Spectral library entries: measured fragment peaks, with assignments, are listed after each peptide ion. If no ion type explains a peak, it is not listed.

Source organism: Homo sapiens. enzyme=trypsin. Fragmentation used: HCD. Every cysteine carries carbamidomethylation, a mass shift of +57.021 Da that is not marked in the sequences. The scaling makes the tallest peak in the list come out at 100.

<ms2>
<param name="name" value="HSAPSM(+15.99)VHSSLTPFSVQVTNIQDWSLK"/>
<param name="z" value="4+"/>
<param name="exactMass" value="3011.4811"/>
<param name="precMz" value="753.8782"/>
<peak_mz>225.10 314.15 332.16 346.18 347.23 528.25 533.30 575.77 617.29 626.29 636.98 648.34 748.35 759.37 776.39 782.86 791.87 792.37 827.41 832.39 841.40 889.47 905.44 986.51 1003.52 1104.57 1186.60 1203.64 1251.57 1252.58 1314.65 1331.70</peak_mz>
<I>13 44 12 11 31 16 14 14 47 100 7 22 44 13 46 97 45 50 7 25 14 23 25 8 39 83 8 46 13 14 7 14</I>
<label>"b2" "internal PFS-H2O" "internal PFS" "internal TPF" "y3" "b15^3" "y4" "b11^2" "b12-H2O^2" "b12^2" "b18^3" "y5" "b14^2" "y6-NH3" "y6" "b15-H2O^2" "b15^2" "b15^2+i" "b23^3" "b16-H2O^2" "b16^2" "y7" "b17^2" "y8-NH3" "y8" "y9" "y10-NH3" "y10" "b12" "b12+i" "y11-NH3" "y11"</label>
</ms2>
Est. probability: 0.99

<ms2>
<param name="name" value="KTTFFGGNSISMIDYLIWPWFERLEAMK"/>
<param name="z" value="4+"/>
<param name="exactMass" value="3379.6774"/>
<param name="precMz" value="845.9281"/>
<peak_mz>120.08 129.10 130.09 136.08 147.11 159.09 175.11 185.09 191.09 203.10 219.08 229.12 249.16 251.10 277.16 278.15 279.10 316.13 332.16 349.19 360.16 376.16 390.24 392.18 447.19 461.72 470.73 478.27 505.27 625.34 636.31 653.84 654.34 739.38 746.88 803.42 803.92 853.43 859.96 888.45 922.44 940.45 999.00 1005.54 1023.52 1035.51 1036.52 1053.55 1055.55 1056.05 1121.07 1123.56 1140.58 1164.59 1271.61 1306.67</peak_mz>
<I>97 100 31 67 28 29 19 19 39 27 53 9 19 31 24 20 28 21 53 42 24 9 19 69 24 11 11 33 55 37 9 41 52 9 86 64 79 24 44 11 75 96 82 20 22 17 20 57 35 52 23 23 35 67 44 89</I>
<label>"imm(F)" "y1-H2O" "y1-NH3" "imm(Y)" "y1" "imm(W)" "internal TT-CO" "internal TT-H2O" "internal SM-CO" "internal TT" "internal SM" "internal ID" "internal YL-CO" "internal DY-CO" "internal YL" "y2" "internal DY" "internal GGNS" "y3-NH3" "y3" "internal MID" "internal FGGN" "internal YLI" "internal IDY" "internal SMID" "b9-H2O^2" "b9^2" "b4" "internal IDYL" "b5" "b12^2" "y10^2" "y10^2+i" "b7" "y11^2" "y12^2" "y12^2+i" "b8" "y13^2" "b16^2" "b9-H2O" "b9" "y15^2" "y8-H2O" "y8" "b10-H2O" "b10-NH3" "b10" "y16^2" "y16^2+i" "y17^2" "b11-NH3" "b11" "y18^2" "b12" "y10"</label>
</ms2>
Est. probability: 0.99

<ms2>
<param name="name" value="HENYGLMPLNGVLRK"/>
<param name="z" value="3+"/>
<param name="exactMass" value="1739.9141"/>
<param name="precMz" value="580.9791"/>
<peak_mz>104.05 110.07 129.10 130.09 136.08 147.11 183.15 211.14 228.13 239.11 249.10 267.11 271.14 272.61 278.11 286.19 286.70 301.12 303.21 325.19 335.14 342.18 343.72 357.66 363.14 381.15 382.21 399.27 400.26 416.30 423.18 426.28 440.27 448.22 448.79 471.71 514.31 515.37 516.22 544.21 555.36 572.39 583.23 584.21 601.24 669.40 686.32 686.43 696.31 697.30 714.32 782.49 799.51 817.36 827.35 828.34 845.36 879.54 896.57 1055.49 1197.71</peak_mz>
<I>56 28 4 2 6 3 32 15 2 5 4 15 3 2 2 2 2 8 3 9 3 2 5 3 7 7 2 2 4 8 2 1 8 2 53 2 7 4 3 6 2 27 2 2 39 10 18 69 4 8 100 5 25 8 3 7 54 14 85 2 1</I>
<label>"imm(M)" "imm(H)" "y1-H2O" "y1-NH3" "imm(Y)" "y1" "internal PL-CO" "internal PL" "internal LN" "a2" "b2-H2O" "b2" "internal NGV" "b4^2" "internal NY" "y2-NH3" "y5^2" "b5^2" "y2" "internal PLN" "internal NYG" "internal LMP" "y6^2" "b6^2" "b3-H2O" "b3" "internal PLNG" "y3-NH3" "y7^2" "y3" "b7^2" "internal GVLR" "y8-NH3^2" "internal NYGL" "y8^2" "b8^2" "y9^2" "y4" "a4" "b4" "y5-NH3" "y5" "b5-H2O" "b5-NH3" "b5" "y6-NH3" "a6" "y6" "b6-H2O" "b6-NH3" "b6" "y7-NH3" "y7" "a7" "b7-H2O" "b7-NH3" "b7" "y8-NH3" "y8" "b9" "y11"</label>
</ms2>
Est. probability: 0.99